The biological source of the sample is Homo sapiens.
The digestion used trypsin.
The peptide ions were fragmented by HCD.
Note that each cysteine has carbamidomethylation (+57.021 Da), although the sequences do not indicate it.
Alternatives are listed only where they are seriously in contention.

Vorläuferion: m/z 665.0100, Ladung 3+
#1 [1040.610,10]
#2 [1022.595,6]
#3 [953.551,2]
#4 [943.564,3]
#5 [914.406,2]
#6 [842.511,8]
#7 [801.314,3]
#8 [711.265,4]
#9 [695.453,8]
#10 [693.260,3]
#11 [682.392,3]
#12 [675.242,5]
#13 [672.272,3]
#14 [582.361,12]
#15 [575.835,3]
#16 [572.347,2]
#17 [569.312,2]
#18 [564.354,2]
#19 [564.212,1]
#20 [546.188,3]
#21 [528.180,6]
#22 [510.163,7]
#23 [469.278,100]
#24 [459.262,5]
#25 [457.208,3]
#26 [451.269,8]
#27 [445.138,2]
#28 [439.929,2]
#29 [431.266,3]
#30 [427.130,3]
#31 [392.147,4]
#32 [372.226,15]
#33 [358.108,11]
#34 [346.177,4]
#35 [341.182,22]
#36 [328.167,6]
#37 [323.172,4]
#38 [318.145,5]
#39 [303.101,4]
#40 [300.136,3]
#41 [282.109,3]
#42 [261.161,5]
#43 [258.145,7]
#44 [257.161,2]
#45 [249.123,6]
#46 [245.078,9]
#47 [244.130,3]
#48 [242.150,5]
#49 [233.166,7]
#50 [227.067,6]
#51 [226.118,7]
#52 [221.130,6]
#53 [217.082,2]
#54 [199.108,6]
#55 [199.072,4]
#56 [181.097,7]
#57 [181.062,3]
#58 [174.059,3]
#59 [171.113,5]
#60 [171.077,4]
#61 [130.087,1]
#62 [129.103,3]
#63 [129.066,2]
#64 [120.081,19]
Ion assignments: immonium F 120.08 | y1-18 129.10 | y1-17 130.09 | int. PT-28 171.11 | int. PT-18 181.10 | int. PT 199.11 | a2 217.08 | int. TF-28 221.13 | int. QP 226.12 | b2-18 227.07 | int. FI-28 233.17 | int. IQ 242.15 | b2 245.08 | int. TF 249.12 | y2-18 257.16 | y2-17 258.15 | int. FI 261.16 | int. PPQ 323.17 | int. PTF-18 328.17 | int. PTF 346.18 | b3-18 358.11 | y3 372.23 | b4-18 445.14 | y4-18 451.27 | int. PTFL 459.26 | y4 469.28 | b5-18 546.19 | int. PTFLI 572.35 | y10-18^2 575.84 | y5 582.36 | b6-18 693.26 | y6 695.45 | b6 711.27 | y7 842.51 | y8 943.56 | y9-18 1022.60 | y9 1040.61
Proposed sequence: EDMSTFIQPTFLIPPQK as its M+1 isotope, probability 0.90
Modified residues: none
Calculated monoisotopic mass: 1991.0074 Da